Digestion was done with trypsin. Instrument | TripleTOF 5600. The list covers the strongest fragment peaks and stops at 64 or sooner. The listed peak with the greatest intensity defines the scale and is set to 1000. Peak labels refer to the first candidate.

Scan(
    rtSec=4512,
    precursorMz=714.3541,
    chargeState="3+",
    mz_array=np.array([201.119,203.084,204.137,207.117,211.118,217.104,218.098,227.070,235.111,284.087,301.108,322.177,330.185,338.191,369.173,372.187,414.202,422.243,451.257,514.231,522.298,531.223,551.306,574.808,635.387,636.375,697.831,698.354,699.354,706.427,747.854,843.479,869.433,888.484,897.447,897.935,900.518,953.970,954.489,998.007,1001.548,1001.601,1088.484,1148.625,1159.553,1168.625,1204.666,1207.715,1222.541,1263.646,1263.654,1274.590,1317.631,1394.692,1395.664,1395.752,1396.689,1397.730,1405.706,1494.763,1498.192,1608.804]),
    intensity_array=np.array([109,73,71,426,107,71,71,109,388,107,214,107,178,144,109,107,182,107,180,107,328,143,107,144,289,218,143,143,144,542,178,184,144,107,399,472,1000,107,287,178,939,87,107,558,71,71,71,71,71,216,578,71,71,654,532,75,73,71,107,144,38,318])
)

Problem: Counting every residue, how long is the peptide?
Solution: 19 residues in total.

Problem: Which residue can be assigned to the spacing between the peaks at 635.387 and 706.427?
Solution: Subtraction gives 71.040, which matches the residue mass of alanine (A) (71.037).

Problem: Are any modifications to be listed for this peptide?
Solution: None to report.

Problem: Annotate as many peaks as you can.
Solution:
ion	m/z
y8	900.52
y9	1001.55
y12	1394.69
y10	1148.63
y6	706.43
a2	207.12
y16^2+	897.45
b2	235.11
y4	522.30
y14	1608.80
y5	635.39
y11	1263.65
y7	843.48
b3-18	330.19
y10^2+	574.81
y7^2+	422.24
y17^2+	953.97

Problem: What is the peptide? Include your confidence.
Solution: FSLGQDVMDFTGHALALYR (99%)

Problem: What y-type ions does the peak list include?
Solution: y4, y5, y6, y7, y8, y9, y10, y11, y12, y14, y16 and y17.

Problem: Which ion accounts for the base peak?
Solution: It is y8 at m/z 900.518: the last 8 residues (GHALALYR), charge 1+.

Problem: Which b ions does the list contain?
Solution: b2.